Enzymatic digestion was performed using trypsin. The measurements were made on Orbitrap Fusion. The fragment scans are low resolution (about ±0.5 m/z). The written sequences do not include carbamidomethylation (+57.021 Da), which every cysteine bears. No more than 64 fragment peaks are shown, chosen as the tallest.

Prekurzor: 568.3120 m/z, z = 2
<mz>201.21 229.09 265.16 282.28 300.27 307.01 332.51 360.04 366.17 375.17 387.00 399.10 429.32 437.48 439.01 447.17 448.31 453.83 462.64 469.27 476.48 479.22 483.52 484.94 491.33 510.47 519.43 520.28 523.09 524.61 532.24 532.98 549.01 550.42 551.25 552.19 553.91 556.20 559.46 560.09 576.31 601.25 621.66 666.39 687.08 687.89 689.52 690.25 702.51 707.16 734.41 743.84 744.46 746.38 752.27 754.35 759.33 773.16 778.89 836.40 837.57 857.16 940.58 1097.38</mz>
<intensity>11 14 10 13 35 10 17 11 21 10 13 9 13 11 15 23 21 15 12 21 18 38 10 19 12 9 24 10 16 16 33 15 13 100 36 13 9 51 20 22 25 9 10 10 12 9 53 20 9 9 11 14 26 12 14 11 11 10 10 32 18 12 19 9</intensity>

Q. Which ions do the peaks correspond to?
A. y4 = 429.32; y5 +F = 576.31; y6 +I = 689.52; y7 +F = 836.40; b2 +DL = 229.09; b3 +A = 300.27; b4 +F = 447.17; b3-H2O = 282.28; a2 or y2-NH3 = 201.21; prec-H2O 2+ = 559.46; y7 isotope = 837.57

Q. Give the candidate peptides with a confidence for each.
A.
1) DLAFIFPNAK - high, 99%

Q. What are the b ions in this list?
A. b2, b3 and b4.

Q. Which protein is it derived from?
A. soluble epoxide hydrolase (KP509_38G057200, A0A8T2Q575), residues 255 to 264.